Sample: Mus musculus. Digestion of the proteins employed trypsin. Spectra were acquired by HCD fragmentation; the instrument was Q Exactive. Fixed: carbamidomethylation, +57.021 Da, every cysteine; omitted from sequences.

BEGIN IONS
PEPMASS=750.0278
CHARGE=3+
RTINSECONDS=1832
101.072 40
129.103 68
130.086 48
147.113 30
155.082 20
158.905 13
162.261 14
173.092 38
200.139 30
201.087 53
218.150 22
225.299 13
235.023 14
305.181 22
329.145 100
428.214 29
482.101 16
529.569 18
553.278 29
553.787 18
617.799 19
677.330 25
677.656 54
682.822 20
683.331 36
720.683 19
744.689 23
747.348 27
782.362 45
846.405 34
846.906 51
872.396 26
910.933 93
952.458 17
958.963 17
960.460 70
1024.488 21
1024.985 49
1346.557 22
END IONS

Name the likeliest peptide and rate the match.
AEQVEKAEEENRSENSLSAK
Confidence: firm

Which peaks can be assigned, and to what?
{"101.072": "immonium Q", "129.103": "y1-H2O", "130.086": "y1-NH3", "147.113": "y1", "173.092": "a2", "200.139": "y2-H2O", "201.087": "b2", "218.150": "y2", "305.181": "y3", "329.145": "b3", "428.214": "b4", "553.278": "y10++", "617.799": "y11++", "683.331": "y18+++", "782.362": "y14++", "846.405": "y15++", "846.906": "y15++ isotope", "872.396": "b15++", "910.933": "y16++", "960.460": "y17++", "1024.488": "y18++", "1024.985": "y18++ isotope"}